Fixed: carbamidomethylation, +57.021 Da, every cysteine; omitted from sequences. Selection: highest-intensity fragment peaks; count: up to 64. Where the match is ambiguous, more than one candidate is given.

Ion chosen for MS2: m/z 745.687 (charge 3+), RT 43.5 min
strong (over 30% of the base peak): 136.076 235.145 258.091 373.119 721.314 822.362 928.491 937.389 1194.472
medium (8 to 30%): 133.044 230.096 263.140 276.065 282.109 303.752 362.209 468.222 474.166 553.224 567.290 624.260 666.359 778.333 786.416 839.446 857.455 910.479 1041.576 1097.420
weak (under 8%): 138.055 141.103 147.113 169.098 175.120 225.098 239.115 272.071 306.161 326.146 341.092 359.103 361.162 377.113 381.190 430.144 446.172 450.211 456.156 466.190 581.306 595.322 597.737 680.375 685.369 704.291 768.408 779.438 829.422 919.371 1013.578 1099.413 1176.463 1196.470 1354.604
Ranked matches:
#1 YVVVSHTAAIPCDTPASCMR: almost certain, 99%
Calculated monoisotopic mass: 2234.0282 Da; Bonds covered: 16 of 19; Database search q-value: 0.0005; From protein: Peptidoglycan-recognition protein (LOC100071074, F6QB61); Residues: 54-73; Protein's organism: Equus caballus; Measured neutral mass: 2234.039 Da; Residues whose order the peaks leave open: Y1-V2, V4-H6
Fragment assignments:
721.314  y6
928.491  b9
1194.472  y10
822.362  y7
136.076  Y immonium
373.119  int(PCD)
937.389  y8
235.145  a2
258.091  int(PC)
230.096  int(PC-CO)
1097.420  y9
263.140  b2
553.224  y4
624.260  y5
857.455  b8
1041.576  b10
839.446  b8-H2O
474.166  int(PCDT)
786.416  b7
133.044  C(cam) immonium
362.209  b3
276.065  int(CD)
910.479  b9-H2O
377.113  int(CDT)
175.120  y1
466.190  y3
1176.463  y10-H2O
597.737  y10^2
225.098  int(SH)
141.103  int(PA-CO)
685.369  b6
381.190  int(HTAA)
768.408  b7-H2O
919.371  y8-H2O
169.098  int(PA)
704.291  y6-NH3
239.115  int(HT)
361.162  y6^2
1013.578  a10
306.161  y2
359.103  int(CDT-H2O)
326.146  int(SHT)

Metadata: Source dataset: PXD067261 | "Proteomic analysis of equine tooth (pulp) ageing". Origin (species): Equus caballus. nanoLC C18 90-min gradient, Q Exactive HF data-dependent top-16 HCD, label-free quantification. Sample conditions: material: dental pulp of cheek tooth; extract: guanidine hydrochloride extract. The digesting enzyme was trypsin. These spectra were measured on Q Exactive HF.